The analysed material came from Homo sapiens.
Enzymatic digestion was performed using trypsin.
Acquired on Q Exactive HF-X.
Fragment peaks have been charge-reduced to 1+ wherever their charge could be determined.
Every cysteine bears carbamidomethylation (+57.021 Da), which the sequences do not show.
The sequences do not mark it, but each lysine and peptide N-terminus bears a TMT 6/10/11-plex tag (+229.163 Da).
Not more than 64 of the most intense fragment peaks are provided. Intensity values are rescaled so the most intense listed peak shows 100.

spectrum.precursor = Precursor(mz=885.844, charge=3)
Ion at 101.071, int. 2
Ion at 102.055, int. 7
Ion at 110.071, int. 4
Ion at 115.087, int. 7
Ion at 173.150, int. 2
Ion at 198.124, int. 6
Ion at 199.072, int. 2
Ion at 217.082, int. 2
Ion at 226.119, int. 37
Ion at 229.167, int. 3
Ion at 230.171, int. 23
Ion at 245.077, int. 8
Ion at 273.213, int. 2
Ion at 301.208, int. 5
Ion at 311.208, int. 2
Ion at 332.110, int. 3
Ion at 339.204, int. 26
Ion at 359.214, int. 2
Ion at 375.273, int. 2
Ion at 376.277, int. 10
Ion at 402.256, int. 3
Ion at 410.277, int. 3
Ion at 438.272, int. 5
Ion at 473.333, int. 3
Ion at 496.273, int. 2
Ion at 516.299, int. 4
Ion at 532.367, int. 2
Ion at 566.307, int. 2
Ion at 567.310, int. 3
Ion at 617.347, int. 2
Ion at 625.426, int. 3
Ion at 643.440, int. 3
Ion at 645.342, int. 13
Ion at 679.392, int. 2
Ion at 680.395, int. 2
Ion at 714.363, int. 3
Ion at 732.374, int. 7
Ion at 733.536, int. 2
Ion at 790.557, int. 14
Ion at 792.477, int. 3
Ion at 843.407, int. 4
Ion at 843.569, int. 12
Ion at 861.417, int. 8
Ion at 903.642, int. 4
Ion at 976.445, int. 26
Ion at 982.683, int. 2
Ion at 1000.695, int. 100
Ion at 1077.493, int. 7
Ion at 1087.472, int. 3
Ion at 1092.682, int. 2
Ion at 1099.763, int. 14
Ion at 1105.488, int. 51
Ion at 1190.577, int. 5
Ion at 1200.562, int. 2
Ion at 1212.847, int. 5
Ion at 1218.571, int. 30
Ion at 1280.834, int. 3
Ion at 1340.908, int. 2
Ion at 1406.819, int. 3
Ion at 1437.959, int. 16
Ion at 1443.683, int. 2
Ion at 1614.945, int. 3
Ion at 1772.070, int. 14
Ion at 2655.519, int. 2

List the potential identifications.
ATNESEDEIPQLVPIGKK
Certainty: 99%

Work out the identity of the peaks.
y1: 376.277
y2: 733.536
y3: 790.557
y4: 903.642
y5: 1000.695
y6: 1099.763
y7: 1212.847
y8: 1340.908
y9: 1437.959
b1: 301.208
b2: 402.256
b3: 516.299
b4: 645.342
b5: 732.374
b6: 861.417
b7: 976.445
b8: 1105.488
b9: 1218.571
b11: 1443.683
b5-H2O: 714.363
b6-H2O: 843.407
b8-H2O: 1087.472
b9-H2O: 1200.562
a1: 273.213
a4: 617.347
a8: 1077.493
a9: 1190.577
precursor: 2655.519
int PQ-CO: 198.124
int ES-H2O: 199.072
int ES: 217.082
int PQ: 226.119
int ED: 245.077
int SED: 332.110
int IPQ: 339.204
int PQLV: 438.272
int PIGK: 625.426
imm Q: 101.071
imm E: 102.055
intact tag: 230.171

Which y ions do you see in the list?
y1, y2, y3, y4, y5, y6, y7, y8 and y9.